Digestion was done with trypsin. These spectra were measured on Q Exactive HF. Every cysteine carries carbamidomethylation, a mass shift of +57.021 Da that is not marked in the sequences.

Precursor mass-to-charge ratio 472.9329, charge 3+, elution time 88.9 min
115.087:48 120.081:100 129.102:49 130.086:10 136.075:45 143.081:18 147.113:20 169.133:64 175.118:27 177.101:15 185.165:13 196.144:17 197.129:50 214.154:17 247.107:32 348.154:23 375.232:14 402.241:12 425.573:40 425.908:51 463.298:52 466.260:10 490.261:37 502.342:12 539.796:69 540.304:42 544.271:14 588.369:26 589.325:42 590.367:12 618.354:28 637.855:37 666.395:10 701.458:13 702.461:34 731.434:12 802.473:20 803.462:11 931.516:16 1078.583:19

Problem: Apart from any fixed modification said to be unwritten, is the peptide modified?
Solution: Modifications to report: none.

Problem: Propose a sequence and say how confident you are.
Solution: AAPVFEAIKDVTR
Certainty: 99%

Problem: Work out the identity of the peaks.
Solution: 115.087 a2, 120.081 F immonium, 143.081 b2, 169.133 internal PV-28, 175.118 y1, 197.129 internal PV, 348.154 internal FEA, 375.232 y3, 425.573 y11(3+), 425.908 y11(3+) 13C, 466.260 y8(2+), 490.261 y4, 539.796 y9(2+), 544.271 internal PVFEA, 589.325 y10(2+), 618.354 y5, 637.855 y11(2+), 731.434 y6, 802.473 y7, 931.516 y8, 1078.583 y9